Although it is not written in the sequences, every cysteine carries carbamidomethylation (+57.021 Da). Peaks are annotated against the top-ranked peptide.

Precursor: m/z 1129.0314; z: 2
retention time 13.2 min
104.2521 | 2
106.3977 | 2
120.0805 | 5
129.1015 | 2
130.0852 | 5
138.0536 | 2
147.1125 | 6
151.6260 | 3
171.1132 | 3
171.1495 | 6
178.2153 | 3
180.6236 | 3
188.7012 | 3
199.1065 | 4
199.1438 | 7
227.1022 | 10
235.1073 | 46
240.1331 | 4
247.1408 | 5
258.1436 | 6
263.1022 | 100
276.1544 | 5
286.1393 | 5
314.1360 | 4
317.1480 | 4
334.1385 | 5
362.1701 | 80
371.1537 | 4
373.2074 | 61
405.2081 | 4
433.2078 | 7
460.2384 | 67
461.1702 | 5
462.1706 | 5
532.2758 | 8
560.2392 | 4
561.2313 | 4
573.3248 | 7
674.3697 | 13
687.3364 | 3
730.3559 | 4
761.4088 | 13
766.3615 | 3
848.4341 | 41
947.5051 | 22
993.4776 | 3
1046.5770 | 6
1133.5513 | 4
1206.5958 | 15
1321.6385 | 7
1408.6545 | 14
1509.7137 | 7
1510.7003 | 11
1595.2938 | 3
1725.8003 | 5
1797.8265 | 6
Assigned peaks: 147.1125 [y1 +K], 276.1544 [y2 +E], 373.2074 [y3 +P], 460.2384 [y4 +S], 573.3248 [y5 +L], 674.3697 [y6 +T], 761.4088 [y7 +S], 848.4341 [y8 +S], 947.5051 [y9 +V], 1046.5770 [y10 +V], 1206.5958 [y11 +C], 1321.6385 [y12 +D], 1408.6545 [y13 +S], 1509.7137 [y14 +T], 1725.8003 [y16 +SE], 263.1022 [b2 +DF], 362.1701 [b3 +V], 532.2758 [b5 +VA], 1797.8265 [b17], 129.1015 [y1-H2O], 130.0852 [y1-NH3], 258.1436 [y2-H2O], 235.1073 [a2], 171.1132 [int VA], 171.1495 [int VV-CO], 199.1065 [int PE-CO], 199.1438 [int VV], 227.1022 [int PE], 314.1360 [int SPE], 120.0805 [imm(F)]
Sequence: DFVVASETSDCVVSSTLSPEK (98%)
Modifications: only the fixed ones | Calculated mass: 2256.0468 Da | Error: +0.7 ppm | Matched intensity: 85% | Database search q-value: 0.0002

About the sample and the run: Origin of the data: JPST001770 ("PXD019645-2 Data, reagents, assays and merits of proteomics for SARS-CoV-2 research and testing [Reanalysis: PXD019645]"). The protease here was trypsin. Mass spectrometer: Orbitrap Fusion Lumos.